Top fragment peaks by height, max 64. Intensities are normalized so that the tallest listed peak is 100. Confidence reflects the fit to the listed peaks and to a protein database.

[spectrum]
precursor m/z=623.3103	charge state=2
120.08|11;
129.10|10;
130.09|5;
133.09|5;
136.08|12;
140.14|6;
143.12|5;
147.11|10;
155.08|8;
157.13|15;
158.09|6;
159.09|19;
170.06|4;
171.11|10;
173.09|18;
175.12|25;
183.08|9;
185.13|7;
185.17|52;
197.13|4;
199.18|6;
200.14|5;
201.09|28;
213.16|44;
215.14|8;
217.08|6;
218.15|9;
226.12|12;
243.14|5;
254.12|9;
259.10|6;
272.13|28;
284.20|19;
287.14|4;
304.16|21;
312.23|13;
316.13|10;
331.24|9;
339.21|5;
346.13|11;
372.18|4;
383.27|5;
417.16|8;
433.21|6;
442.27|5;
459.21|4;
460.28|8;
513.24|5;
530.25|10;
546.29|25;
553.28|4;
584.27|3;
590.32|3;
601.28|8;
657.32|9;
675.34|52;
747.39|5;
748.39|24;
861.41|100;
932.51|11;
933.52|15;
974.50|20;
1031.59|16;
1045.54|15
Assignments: y1 +R 175.12; y2 +E 304.16; y3 +E 433.21; y4 +L 546.29; y5 +E 675.34; y6 +W 861.41; y7 +I 974.50; y8 +A 1045.54; b2 +EA 201.09; b3 +A 272.13; y1-NH3 158.09; y2-NH3 287.14; y5-H2O 657.32; b2-H2O 183.08; b3-H2O 254.12; b5-H2O 553.28; a2 173.09; int(AI-CO) 157.13; int(AI) 185.13; int(EL-CO) 215.14; int(EL) 243.14; int(EE) 259.10; int(WE) 316.13; int(ELE) 372.18; imm(W) 159.09
Suggested sequence: EAAIWELEER (very high, 99%)
Modified residues: none
Formula: C55H84N14O19
Monoisotopic mass: 1244.6037 Da
Matched intensity: 53%
Observed mass: 1244.606 Da
Order not fixed by the main ion series: E1-A2

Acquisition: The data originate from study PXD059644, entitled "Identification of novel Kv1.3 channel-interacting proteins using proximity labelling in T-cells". Species sampled: Homo sapiens. Proteolytic enzyme: trypsin. Instrument = Q Exactive. Processing: isotope clusters collapsed and converted to charge 1; other peaks left as measured.